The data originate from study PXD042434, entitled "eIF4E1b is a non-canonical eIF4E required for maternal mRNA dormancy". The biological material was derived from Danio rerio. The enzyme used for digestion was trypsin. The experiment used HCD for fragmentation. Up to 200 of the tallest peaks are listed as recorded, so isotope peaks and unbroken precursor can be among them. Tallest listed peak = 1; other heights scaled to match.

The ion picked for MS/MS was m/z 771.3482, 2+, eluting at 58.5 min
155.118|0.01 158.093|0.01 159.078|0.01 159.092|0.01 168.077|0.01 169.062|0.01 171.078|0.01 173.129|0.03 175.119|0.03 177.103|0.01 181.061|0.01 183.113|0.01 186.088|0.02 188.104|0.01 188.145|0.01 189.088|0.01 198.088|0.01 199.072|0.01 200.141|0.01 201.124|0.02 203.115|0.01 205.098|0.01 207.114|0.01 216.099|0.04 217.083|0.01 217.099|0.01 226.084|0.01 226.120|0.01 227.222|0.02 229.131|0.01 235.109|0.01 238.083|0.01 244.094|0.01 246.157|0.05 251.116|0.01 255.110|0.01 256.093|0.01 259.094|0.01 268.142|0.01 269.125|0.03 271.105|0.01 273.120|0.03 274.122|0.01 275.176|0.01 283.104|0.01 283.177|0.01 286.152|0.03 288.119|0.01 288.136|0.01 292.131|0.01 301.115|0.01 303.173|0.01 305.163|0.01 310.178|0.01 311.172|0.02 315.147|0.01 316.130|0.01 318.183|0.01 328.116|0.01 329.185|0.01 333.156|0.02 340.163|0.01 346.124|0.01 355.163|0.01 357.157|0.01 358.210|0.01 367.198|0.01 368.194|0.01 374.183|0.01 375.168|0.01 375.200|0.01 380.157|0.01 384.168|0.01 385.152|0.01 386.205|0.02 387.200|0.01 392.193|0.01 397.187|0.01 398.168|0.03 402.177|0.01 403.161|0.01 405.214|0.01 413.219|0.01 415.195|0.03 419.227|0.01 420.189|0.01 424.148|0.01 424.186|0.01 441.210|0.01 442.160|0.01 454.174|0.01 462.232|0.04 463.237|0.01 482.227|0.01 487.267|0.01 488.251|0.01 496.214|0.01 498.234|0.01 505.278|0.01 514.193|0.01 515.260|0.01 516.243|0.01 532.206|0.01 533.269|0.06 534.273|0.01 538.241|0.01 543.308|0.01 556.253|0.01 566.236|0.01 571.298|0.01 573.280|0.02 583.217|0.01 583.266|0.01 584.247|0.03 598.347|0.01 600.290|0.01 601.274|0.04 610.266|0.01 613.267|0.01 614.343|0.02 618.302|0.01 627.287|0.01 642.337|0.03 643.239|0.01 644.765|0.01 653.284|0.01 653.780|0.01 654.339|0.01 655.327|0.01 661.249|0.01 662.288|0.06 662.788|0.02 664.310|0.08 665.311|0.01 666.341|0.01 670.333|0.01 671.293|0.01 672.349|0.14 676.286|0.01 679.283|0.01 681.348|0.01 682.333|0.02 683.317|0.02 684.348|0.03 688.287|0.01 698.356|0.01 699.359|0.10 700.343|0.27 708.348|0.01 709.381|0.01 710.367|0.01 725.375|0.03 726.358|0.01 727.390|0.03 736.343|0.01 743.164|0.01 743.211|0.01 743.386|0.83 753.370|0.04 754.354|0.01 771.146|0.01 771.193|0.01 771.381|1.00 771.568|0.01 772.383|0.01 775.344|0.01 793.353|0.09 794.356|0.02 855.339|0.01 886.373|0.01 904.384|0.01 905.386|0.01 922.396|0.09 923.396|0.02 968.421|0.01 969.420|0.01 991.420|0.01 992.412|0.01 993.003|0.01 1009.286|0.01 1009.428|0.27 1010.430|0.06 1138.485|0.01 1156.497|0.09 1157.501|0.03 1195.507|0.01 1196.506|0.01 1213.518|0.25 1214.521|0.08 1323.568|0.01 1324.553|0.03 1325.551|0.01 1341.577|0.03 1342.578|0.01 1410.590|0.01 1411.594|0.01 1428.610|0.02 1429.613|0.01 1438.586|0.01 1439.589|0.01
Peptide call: LSQGFSEEMASEAR (confidence 99%)
PTMs: none; Chemical formula: C63H100N18O25S; Theoretical neutral mass: 1540.6828 Da; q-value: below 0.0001; Precursor neutral mass: 1540.682 Da
Interpreted peaks: 175.119 y1, 246.157 y2, 375.200 y3, 462.232 y4, 664.310 y6, 793.353 y7, 922.396 y8, 1156.497 y10, 1213.518 y11, 1341.577 y12, 671.293 y12^2+, 1428.610 y13, 201.124 b2, 329.185 b3, 386.205 b4, 533.269 b5, 1009.428 b9, 158.093 y1-NH3, 229.131 y2-NH3, 775.344 y7-H2O, 904.384 y8-H2O, 496.214 y9-H2O^2+, 1138.485 y10-H2O, 1195.507 y11-H2O, 1323.568 y12-H2O, 1324.553 y12-NH3, 662.288 y12-H2O^2+, 1410.590 y13-H2O, 183.113 b2-H2O, 311.172 b3-H2O, 368.194 b4-H2O, 515.260 b5-H2O, 516.243 b5-NH3, 991.420 b9-H2O, 173.129 a2, 358.210 a4, 505.278 a5, 255.110 SQG-H2O internal, 273.120 SQG internal, 274.122 GFS-H2O internal, 288.119 ASE internal, 292.131 GFS internal, 328.116 SEE-H2O internal, 333.156 QGF internal, 346.124 SEE internal, 420.189 SQGF internal, 463.237 y4 M+1, 534.273 b5 M+1, 662.788 y12-H2O^2+ M+1, 665.311 y6 M+1, 794.356 y7 M+1, 905.386 y8-H2O M+1, 923.396 y8 M+1, 1010.430 b9 M+1, 1157.501 y10 M+1, 1196.506 y11-H2O M+1, 1214.521 y11 M+1, 1325.551 y12-NH3 M+1, 1342.578 y12 M+1, 1411.594 y13-H2O M+1, 1429.613 y13 M+1